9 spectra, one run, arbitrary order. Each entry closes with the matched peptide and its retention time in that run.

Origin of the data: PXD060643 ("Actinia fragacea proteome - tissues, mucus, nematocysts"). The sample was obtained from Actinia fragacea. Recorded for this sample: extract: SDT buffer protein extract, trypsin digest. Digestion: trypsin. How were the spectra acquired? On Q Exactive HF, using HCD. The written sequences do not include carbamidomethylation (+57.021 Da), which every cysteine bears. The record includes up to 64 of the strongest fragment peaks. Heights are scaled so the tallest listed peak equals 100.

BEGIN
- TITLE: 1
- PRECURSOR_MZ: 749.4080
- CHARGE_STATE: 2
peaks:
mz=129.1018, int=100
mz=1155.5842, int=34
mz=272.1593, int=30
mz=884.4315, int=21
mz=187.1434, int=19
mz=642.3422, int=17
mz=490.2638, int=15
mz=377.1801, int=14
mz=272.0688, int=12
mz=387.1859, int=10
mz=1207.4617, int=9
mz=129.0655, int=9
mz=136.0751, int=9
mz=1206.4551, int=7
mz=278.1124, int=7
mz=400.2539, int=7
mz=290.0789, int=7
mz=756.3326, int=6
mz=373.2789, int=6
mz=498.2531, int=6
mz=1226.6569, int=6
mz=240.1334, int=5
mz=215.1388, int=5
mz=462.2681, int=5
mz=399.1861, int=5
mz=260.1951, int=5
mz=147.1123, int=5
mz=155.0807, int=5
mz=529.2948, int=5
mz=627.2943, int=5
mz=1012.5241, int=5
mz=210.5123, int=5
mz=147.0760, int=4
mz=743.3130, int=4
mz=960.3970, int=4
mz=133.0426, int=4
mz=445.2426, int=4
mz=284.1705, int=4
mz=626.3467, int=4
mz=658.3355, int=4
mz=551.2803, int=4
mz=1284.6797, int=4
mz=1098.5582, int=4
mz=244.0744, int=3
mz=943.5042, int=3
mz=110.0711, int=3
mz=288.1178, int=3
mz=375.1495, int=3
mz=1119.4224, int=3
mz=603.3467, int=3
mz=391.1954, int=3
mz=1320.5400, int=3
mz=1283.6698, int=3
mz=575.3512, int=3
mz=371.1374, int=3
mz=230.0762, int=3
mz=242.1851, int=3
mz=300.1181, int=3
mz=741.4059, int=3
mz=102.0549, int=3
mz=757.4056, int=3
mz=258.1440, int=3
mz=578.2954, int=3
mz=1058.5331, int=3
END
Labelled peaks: {"y3 +PGV": 272.1593, "y4 +K": 400.2539, "y5 +E": 529.2948, "y6 +E": 658.3355, "y7 +V": 757.4056, "y9 +SV": 943.5042, "y10 +D": 1058.5331, "y11 +P": 1155.5842, "y11^2": 578.2954, "y12 +K": 1283.6698, "b2 +TI": 215.1388, "b6": 642.3422, "b7 +V": 741.4059, "b10 +VEE": 1098.5582, "b11 +K": 1226.6569, "a2": 187.1434, "internal PDS": 300.1181, "internal EEK": 387.1859, "internal PDSV": 399.1861, "internal PDSVV": 498.2531, "internal PDSVVE": 627.2943, "imm E": 102.0549, "y12+i": 1284.6797}
Call: TIKPDSVVEEKPGV (confidence 99%)
Elution time: 29.1 minutes

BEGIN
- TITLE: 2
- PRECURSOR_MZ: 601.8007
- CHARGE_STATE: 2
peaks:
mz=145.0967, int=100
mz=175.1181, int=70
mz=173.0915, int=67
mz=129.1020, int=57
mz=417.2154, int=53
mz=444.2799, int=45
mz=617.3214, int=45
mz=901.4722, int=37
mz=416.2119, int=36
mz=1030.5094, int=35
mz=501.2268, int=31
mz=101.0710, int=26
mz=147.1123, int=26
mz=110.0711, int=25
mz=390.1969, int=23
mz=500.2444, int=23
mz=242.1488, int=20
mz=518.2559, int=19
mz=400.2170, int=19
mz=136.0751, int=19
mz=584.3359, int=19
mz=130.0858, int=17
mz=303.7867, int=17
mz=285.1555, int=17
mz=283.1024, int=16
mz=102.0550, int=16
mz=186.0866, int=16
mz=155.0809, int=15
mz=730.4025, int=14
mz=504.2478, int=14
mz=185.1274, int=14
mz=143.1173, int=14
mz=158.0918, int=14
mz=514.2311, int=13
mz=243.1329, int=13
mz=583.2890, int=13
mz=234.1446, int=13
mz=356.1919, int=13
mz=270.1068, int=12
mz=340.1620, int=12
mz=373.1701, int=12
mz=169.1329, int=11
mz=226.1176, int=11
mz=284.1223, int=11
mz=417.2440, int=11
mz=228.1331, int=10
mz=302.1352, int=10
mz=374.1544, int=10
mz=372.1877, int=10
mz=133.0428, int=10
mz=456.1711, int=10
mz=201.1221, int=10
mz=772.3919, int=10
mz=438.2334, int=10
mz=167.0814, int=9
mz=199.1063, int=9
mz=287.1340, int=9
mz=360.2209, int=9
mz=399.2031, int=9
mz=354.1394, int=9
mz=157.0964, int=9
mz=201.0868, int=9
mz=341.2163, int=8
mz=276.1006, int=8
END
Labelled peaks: {"y1 +K": 147.1123, "y3 +QD": 390.1969, "y4 +Q": 518.2559, "y5 +V": 617.3214, "y6 +L": 730.4025, "y8 +GN": 901.4722, "y9 +E": 1030.5094, "b2 +TA": 173.0915, "b3 +E": 302.1352, "y1-H2O": 129.1020, "y1-NH3": 130.0858, "y3-H2O": 372.1877, "y3-NH3": 373.1701, "y4-H2O": 500.2444, "y4-NH3": 501.2268, "b2-H2O": 155.0809, "b3-H2O": 284.1223, "b5-NH3": 456.1711, "a2": 145.0967, "internal GNL": 285.1555, "internal LVQ": 341.2163, "internal VQQ": 356.1919, "imm Q": 101.0710, "imm E": 102.0550}
Call: TAEGNLVQQDK (confidence 99%)
Elution time: 15.6 minutes

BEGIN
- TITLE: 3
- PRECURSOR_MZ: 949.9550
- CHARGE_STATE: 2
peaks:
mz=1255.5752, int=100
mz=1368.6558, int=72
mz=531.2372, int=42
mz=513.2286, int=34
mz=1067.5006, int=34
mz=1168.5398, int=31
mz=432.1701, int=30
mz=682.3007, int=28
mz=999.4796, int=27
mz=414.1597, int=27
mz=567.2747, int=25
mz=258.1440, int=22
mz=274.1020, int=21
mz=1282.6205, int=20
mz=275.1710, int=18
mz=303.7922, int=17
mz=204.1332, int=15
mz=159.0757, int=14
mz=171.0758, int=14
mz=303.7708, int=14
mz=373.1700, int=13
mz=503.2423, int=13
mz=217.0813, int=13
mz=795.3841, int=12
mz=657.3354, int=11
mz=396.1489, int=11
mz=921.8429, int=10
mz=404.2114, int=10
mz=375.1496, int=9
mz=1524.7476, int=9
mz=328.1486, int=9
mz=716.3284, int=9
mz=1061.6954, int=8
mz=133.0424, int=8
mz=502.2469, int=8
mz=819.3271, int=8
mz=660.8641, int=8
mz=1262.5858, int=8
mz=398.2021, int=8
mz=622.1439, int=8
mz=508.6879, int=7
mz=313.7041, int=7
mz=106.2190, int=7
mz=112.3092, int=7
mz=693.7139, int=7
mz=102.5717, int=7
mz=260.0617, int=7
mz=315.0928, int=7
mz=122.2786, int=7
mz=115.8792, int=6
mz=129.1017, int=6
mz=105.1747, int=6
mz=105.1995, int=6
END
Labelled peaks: {"y2 +GK": 204.1332, "y3 +A": 275.1710, "y4 +E": 404.2114, "y5 +Y": 567.2747, "y6 +D": 682.3007, "y7 +I": 795.3841, "y10 +GSQ": 1067.5006, "y11 +T": 1168.5398, "y12 +S": 1255.5752, "y13 +I": 1368.6558, "y15 +GV": 1524.7476, "b2 +SA": 159.0757, "b3 +D": 274.1020, "b4 +T": 375.1496, "b5 +G": 432.1701, "b6 +V": 531.2372, "y1-H2O": 129.1017, "y3-NH3": 258.1440, "b5-H2O": 414.1597, "b6-H2O": 513.2286, "a6": 503.2423, "internal DT": 217.0813, "internal DTGV": 373.1700}
Call: SADTGVISTGSQIDYEAGK (confidence 99%)
Elution time: 39.7 minutes

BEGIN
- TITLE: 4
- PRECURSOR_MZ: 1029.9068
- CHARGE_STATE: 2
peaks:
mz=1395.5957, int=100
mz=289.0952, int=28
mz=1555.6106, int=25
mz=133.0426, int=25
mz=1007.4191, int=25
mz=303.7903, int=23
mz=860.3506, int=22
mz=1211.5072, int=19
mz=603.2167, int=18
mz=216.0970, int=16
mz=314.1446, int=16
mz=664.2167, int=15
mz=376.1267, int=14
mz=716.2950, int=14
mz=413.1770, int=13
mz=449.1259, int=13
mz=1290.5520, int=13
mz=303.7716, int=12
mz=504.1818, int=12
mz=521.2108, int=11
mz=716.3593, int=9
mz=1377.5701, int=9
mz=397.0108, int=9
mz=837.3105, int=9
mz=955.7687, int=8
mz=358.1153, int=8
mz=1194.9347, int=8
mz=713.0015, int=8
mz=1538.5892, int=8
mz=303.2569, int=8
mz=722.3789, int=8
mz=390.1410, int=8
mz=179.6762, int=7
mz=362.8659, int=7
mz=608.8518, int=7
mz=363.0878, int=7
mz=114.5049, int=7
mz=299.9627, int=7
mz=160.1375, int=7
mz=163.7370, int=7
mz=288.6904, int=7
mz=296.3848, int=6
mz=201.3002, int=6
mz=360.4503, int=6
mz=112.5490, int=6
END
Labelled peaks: {"y3 +HAS": 314.1446, "y5 +CE": 603.2167, "y6 +L": 716.2950, "y8 +GS": 860.3506, "y9 +F": 1007.4191, "y11 +GF": 1211.5072, "y13 +PS": 1395.5957, "y14 +C": 1555.6106, "b2 +NT": 216.0970, "b3 +C": 376.1267, "b4 +Q": 504.1818, "b5 +C": 664.2167, "y13-H2O": 1377.5701, "b3-H2O": 358.1153, "internal CQ": 289.0952, "internal TCQ": 390.1410, "internal CQC": 449.1259, "imm C(cam)": 133.0426}
Call: NTCQCPSGFFGSLCEHAS (confidence 99%)
Elution time: 52.0 minutes

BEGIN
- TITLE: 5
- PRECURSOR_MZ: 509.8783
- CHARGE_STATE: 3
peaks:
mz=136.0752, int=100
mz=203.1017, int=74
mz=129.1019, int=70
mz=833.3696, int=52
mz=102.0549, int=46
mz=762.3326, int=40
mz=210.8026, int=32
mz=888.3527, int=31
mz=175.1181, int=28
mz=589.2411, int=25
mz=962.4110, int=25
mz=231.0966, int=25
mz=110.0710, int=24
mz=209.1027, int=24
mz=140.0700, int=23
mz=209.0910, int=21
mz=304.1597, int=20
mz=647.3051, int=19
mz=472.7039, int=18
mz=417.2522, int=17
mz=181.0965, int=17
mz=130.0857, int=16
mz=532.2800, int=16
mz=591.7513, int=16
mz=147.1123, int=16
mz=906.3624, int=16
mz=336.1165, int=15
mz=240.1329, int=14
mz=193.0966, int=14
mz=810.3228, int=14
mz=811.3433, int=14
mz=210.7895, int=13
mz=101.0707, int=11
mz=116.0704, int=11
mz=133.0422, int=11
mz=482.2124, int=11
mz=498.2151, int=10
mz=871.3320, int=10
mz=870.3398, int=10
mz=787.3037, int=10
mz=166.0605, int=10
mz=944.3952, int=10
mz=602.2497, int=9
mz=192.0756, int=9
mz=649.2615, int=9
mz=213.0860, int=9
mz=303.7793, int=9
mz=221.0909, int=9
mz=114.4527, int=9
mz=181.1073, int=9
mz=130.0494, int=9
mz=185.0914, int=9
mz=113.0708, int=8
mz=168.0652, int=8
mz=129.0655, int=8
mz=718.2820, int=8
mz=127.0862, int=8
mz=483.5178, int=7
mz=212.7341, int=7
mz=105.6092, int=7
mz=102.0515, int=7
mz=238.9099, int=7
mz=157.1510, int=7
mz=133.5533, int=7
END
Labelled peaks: {"y1 +R": 175.1181, "y3 +KN": 417.2522, "y4 +D": 532.2800, "y5 +D": 647.3051, "y6 +D": 762.3326, "y7 +A": 833.3696, "y8 +E": 962.4110, "y10^2 +GY": 591.7513, "y11^2 +D": 649.2615, "b2 +TE": 231.0966, "y8-H2O": 944.3952, "y8-H2O^2": 472.7039, "b2-H2O": 213.0860, "a2": 203.1017, "internal DGY": 336.1165, "imm E": 102.0549, "imm Y": 136.0752}
Call: TEDGYEADDDKNR (confidence 99%)
Elution time: 9.2 minutes

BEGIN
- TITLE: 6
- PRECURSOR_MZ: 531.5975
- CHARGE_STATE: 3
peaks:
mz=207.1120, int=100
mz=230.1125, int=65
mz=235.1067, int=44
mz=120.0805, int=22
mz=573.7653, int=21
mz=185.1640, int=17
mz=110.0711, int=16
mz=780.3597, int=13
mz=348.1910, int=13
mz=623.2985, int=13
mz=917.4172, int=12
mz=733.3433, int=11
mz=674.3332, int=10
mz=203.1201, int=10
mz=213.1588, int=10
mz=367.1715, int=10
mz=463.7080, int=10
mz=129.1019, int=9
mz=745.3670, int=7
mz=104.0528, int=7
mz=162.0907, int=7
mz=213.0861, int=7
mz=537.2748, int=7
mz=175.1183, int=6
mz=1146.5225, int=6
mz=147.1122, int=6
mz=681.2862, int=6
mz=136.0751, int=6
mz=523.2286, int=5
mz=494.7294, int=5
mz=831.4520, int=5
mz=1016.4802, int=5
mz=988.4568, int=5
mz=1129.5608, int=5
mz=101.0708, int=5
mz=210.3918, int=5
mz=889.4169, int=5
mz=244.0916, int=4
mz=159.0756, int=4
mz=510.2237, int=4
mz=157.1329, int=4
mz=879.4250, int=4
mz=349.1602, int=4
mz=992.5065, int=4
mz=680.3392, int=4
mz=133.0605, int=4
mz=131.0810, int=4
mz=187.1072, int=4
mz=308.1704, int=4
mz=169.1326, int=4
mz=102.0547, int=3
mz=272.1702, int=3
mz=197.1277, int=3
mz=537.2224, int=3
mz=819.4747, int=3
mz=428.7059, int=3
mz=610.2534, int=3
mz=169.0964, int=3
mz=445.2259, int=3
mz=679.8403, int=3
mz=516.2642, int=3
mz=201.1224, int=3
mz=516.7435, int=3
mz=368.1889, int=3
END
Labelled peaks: {"y1 +N": 133.0605, "y2 +P": 230.1125, "y3 +H": 367.1715, "y5 +AV": 537.2748, "y6 +H": 674.3332, "y7 +A": 745.3670, "y9 +DQ": 988.4568, "y9^2": 494.7294, "y11 +SA": 1146.5225, "y11^2": 573.7653, "y12^2 +V": 623.2985, "y13^2 +L": 679.8403, "b2 +SF": 235.1067, "b3 +L": 348.1910, "y2-NH3": 213.0861, "y3-H2O": 349.1602, "y8-NH3^2": 428.7059, "a2": 207.1120, "internal SA-CO": 131.0810, "internal SA": 159.0756, "internal VS-H2O": 169.0964, "internal LV-CO": 185.1640, "internal VS": 187.1072, "internal LV": 213.1588, "internal DQ": 244.0916, "internal HAV": 308.1704, "internal HAVH": 445.2259, "imm Q": 101.0708, "imm H": 110.0711, "imm F": 120.0805, "y13^2+i": 680.3392}
Call: SFLVSADQAHAVHPN (confidence 99%)
Elution time: 32.9 minutes

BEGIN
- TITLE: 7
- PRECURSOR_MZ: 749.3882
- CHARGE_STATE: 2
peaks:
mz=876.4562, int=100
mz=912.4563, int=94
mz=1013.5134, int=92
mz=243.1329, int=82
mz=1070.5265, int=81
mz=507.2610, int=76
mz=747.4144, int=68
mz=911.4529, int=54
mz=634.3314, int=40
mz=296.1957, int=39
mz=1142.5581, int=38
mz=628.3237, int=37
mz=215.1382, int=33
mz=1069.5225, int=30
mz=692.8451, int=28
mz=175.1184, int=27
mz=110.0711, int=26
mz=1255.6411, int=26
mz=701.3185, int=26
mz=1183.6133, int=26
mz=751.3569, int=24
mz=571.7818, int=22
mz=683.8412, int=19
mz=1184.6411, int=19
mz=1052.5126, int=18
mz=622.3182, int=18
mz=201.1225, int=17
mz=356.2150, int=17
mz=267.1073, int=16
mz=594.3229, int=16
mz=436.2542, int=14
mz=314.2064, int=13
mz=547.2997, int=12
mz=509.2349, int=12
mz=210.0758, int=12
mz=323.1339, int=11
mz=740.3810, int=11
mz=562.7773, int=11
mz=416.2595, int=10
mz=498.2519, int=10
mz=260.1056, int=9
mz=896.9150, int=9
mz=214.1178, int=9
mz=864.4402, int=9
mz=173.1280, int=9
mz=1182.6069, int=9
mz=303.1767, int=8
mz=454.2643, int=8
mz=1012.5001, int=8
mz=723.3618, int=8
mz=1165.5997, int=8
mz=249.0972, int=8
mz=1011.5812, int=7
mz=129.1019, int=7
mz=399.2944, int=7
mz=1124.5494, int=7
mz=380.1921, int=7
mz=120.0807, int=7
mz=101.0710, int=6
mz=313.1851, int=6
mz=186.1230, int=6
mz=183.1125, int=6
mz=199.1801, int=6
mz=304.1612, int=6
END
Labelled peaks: {"y1 +R": 175.1184, "y2 +Q": 303.1767, "y3 +L": 416.2595, "y4 +M": 547.2997, "y5 +S": 634.3314, "y6 +L": 747.4144, "y7 +E": 876.4562, "y8 +H": 1013.5134, "y8^2": 507.2610, "y9 +E": 1142.5581, "y9^2": 571.7818, "y10 +L": 1255.6411, "y10^2": 628.3237, "y11^2 +E": 692.8451, "b2 +IE": 243.1329, "b3 +L": 356.2150, "b5 +EH": 622.3182, "b6 +E": 751.3569, "b7 +L": 864.4402, "y8-H2O^2": 498.2519, "y9-H2O": 1124.5494, "y9-H2O^2": 562.7773, "y11-H2O^2": 683.8412, "a2": 215.1382, "a5": 594.3229, "a6": 723.3618, "precursor-H2O^2": 740.3810, "internal LS-CO": 173.1280, "internal LS-H2O": 183.1125, "internal LS": 201.1225, "internal EH-H2O": 249.0972, "internal EH": 267.1073, "internal LEH": 380.1921, "internal ELEH": 509.2349, "imm Q": 101.0710, "imm H": 110.0711}
Call: IELEHELSMLQR (confidence 99%)
Elution time: 50.5 minutes

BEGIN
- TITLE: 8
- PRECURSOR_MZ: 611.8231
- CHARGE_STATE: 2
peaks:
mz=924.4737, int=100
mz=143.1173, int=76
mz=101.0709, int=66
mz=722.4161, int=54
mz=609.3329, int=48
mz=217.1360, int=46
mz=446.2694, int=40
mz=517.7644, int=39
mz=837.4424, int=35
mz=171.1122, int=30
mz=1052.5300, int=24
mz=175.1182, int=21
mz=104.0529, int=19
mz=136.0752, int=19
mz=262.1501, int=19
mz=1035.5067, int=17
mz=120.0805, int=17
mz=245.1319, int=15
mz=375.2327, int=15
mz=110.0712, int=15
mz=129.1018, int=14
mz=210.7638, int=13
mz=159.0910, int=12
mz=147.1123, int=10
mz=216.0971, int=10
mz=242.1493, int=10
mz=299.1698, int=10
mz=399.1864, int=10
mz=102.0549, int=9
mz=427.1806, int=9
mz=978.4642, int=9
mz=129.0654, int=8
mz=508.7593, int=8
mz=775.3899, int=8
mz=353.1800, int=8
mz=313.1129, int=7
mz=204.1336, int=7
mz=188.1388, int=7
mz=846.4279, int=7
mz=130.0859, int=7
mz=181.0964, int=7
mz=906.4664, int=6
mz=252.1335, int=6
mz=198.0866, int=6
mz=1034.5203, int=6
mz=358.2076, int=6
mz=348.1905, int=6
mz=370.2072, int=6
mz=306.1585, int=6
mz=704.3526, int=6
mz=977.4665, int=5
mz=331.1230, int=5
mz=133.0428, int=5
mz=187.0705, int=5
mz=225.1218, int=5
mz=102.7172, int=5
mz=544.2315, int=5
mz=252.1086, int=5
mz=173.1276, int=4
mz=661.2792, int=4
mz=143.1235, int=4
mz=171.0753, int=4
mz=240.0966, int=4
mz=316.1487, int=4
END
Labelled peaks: {"y1 +R": 175.1182, "y2 +S": 262.1501, "y3 +L": 375.2327, "y4 +A": 446.2694, "y5 +Y": 609.3329, "y6 +L": 722.4161, "y7 +D": 837.4424, "y8 +S": 924.4737, "y9 +Q": 1052.5300, "b2 +GL": 171.1122, "b3 +Q": 299.1698, "y3-NH3": 358.2076, "y8-H2O": 906.4664, "y9-H2O": 1034.5203, "y9-NH3": 1035.5067, "y9-H2O^2": 517.7644, "a2": 143.1173, "internal QS-H2O": 198.0866, "internal QS": 216.0971, "internal LQ": 242.1493, "internal QSD-H2O": 313.1129, "internal SDL": 316.1487, "internal QSD": 331.1230, "internal LYA": 348.1905, "imm Q": 101.0709, "imm Y": 136.0752}
Call: GLQSDLYALSR (confidence 99%)
Elution time: 50.3 minutes

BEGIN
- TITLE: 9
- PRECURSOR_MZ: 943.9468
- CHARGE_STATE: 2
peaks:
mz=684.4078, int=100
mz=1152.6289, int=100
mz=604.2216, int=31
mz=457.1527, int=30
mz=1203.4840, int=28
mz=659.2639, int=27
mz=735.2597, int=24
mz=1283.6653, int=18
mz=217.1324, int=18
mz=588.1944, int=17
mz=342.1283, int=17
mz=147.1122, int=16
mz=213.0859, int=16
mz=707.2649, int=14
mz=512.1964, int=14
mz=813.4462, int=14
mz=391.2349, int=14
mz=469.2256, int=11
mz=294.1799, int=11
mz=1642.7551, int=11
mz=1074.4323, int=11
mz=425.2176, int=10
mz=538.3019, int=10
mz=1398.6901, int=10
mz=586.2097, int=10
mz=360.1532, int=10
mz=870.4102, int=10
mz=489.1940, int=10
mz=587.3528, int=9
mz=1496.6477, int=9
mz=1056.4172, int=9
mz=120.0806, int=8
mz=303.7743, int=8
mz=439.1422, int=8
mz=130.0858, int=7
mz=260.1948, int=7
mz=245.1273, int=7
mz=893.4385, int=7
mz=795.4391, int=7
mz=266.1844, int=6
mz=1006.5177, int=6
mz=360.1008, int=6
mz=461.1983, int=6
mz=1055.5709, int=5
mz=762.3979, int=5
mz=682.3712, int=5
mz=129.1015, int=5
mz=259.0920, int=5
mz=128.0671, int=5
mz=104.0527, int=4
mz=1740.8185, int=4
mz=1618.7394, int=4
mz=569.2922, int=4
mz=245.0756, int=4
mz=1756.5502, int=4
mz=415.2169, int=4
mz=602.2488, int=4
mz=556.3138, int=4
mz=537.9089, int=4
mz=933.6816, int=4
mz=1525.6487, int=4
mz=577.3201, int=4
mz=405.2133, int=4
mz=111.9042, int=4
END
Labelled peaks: {"y1 +K": 147.1122, "y2 +I": 260.1948, "y3 +M": 391.2349, "y5 +PV": 587.3528, "y6 +P": 684.4078, "y7 +E": 813.4462, "y9 +LE": 1055.5709, "y10 +P": 1152.6289, "y11 +M": 1283.6653, "y12 +D": 1398.6901, "y14 +DE": 1642.7551, "y15^2 +P": 870.4102, "b2 +FP": 245.1273, "b3 +D": 360.1532, "b4 +E": 489.1940, "b5 +D": 604.2216, "b6 +M": 735.2597, "b9 +PLE": 1074.4323, "b10 +E": 1203.4840, "b13 +PPV": 1496.6477, "y1-H2O": 129.1015, "y1-NH3": 130.0858, "y7-H2O": 795.4391, "b5-H2O": 586.2097, "b9-H2O": 1056.4172, "a2": 217.1324, "a4": 461.1983, "a6": 707.2649, "internal PD": 213.0859, "internal DE": 245.0756, "internal EE": 259.0920, "internal PPV": 294.1799, "internal PDE": 342.1283, "internal DED": 360.1008, "internal PPVM": 425.2176, "internal PDED": 457.1527, "internal PLEE": 469.2256, "internal PPVMI": 538.3019, "internal PDEDM": 588.1944, "imm M": 104.0527, "imm F": 120.0806}
Call: FPDEDMPLEEPPVMIK (confidence 99%)
Elution time: 67.6 minutes